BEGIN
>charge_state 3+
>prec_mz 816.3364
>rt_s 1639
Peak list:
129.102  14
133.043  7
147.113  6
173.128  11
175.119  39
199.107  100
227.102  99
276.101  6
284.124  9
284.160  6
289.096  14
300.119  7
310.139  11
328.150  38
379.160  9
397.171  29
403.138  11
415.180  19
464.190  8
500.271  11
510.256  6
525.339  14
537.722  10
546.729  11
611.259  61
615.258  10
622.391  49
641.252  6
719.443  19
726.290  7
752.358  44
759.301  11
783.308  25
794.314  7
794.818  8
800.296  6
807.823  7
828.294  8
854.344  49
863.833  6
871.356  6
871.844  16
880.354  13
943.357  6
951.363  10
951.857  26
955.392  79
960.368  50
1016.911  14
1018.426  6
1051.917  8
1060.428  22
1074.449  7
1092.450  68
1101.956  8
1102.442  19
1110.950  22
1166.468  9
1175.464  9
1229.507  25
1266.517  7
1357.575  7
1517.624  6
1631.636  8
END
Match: PETSIC(cam)QNC(cam)QHHTAGDFC(cam)ER (very strong)
Modified residues: carbamidomethylation on C6, carbamidomethylation on C9 and carbamidomethylation on C18; Intensity explained: 77%; Backbone bonds with an ion: 18 of 19; Protein match: Laminin subunit alpha-2 (LAMA2, P24043); Residues the ladder does not order: C18-E19
Labelled peaks:
199.107 → a(2)
227.102 → b(2)
955.392 → y(8)
1092.450 → y(9)
611.259 → y(4)
960.368 → y(15)^2+
854.344 → y(7)
175.119 → y(1)
328.150 → b(3)
397.171 → b(4)-H2O
951.857 → y(15)-NH3^2+
1229.507 → y(10)
783.308 → y(6)
1110.950 → y(18)^2+
1060.428 → y(17)^2+
1102.442 → y(18)-NH3^2+
415.180 → b(4)
871.844 → y(14)-NH3^2+
1016.911 → y(16)^2+
289.096 → internal C(cam)Q
880.354 → y(14)^2+
759.301 → y(12)^2+
403.138 → internal C(cam)QN
546.729 → y(9)^2+
310.139 → b(3)-H2O
615.258 → y(10)^2+
537.722 → y(9)-H2O^2+
951.363 → y(15)-H2O^2+
1175.464 → y(19)^2+
1166.468 → y(19)-H2O^2+
1051.917 → y(17)-NH3^2+
464.190 → y(3)
1631.636 → y(13)
1074.449 → y(9)-H2O
726.290 → y(5)
1357.575 → y(11)
133.043 → imm(C(cam))
510.256 → b(5)-H2O

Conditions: Source species: Homo sapiens. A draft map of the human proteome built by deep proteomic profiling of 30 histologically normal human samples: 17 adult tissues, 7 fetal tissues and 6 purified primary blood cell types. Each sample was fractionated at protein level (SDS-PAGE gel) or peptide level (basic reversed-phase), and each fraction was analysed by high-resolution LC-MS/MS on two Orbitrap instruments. Sample conditions: clinical group: histologically normal; time: fetal; material: heart; extract: basic reversed-phase peptide fractionation; method: basic reversed-phase fractionation, LTQ Orbitrap Elite; fraction: 23. Fragmentation mode: HCD.